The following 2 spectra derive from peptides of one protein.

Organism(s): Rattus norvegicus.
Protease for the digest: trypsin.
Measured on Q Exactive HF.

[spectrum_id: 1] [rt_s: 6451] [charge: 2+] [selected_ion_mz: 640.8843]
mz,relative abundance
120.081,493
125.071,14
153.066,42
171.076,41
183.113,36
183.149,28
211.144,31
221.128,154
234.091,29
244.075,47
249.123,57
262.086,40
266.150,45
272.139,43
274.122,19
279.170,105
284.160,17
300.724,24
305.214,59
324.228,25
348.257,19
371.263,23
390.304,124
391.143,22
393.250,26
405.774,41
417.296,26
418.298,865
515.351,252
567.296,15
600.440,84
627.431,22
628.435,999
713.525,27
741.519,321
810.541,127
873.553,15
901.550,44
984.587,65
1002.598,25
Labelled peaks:
| m/z | ion |
|---|---|
| 279.170 | y2 |
| 418.298 | b1 |
| 515.351 | b2 |
| 628.435 | b3 |
| 741.519 | b4 |
| 901.550 | b5 |
| 1002.598 | b6 |
| 984.587 | b6-H2O |
| 390.304 | a1 |
| 600.440 | a3 |
| 713.525 | a4 |
| 873.553 | a5 |
| 183.149 | int(PI-CO) |
| 211.144 | int(PI) |
| 221.128 | int(TF-CO) |
| 234.091 | int(C[+57.0215]T-CO) |
| 244.075 | int(C[+57.0215]T-H2O) |
| 249.123 | int(TF) |
| 262.086 | int(C[+57.0215]T) |
| 274.122 | int(LC[+57.0215]) |
| 324.228 | int(PIL) |
| 120.081 | Imm-F |
| 305.214 | whole tag |
Suggested sequence: [+304.2071]-IPILC[+57.0215]TFL
P(correct): 0.99

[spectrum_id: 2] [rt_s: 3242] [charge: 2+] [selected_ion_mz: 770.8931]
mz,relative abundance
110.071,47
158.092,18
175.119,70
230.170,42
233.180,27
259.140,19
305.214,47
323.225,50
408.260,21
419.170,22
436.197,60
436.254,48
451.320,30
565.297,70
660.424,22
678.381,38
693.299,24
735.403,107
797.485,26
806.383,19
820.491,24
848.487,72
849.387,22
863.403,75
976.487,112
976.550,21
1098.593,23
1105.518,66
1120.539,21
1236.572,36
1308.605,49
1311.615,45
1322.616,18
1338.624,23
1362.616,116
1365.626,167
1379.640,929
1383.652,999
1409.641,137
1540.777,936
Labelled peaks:
| m/z | ion |
|---|---|
| 175.119 | y1 |
| 436.197 | y3 |
| 693.299 | y5 |
| 806.383 | y6 |
| 863.403 | y7 |
| 976.487 | y8 |
| 436.254 | b1 |
| 565.297 | b2 |
| 678.381 | b3 |
| 735.403 | b4 |
| 848.487 | b5 |
| 976.550 | b6 |
| 158.092 | y1-NH3 |
| 259.140 | y2-NH3 |
| 419.170 | y3-NH3 |
| 408.260 | a1 |
| 820.491 | a5 |
| 1540.777 | p |
| 305.214 | whole tag |
Suggested sequence: [+304.2071]-MELGIQEC[+57.0215]TR
P(correct): 0.99

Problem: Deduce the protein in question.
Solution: Neurochondrin (Ncdn, O35095).

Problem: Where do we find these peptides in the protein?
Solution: IPILCTFL (130-137), MELGIQECTR (341-350).

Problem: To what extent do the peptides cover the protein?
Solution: 2% coverage, from 18 of 729 residues.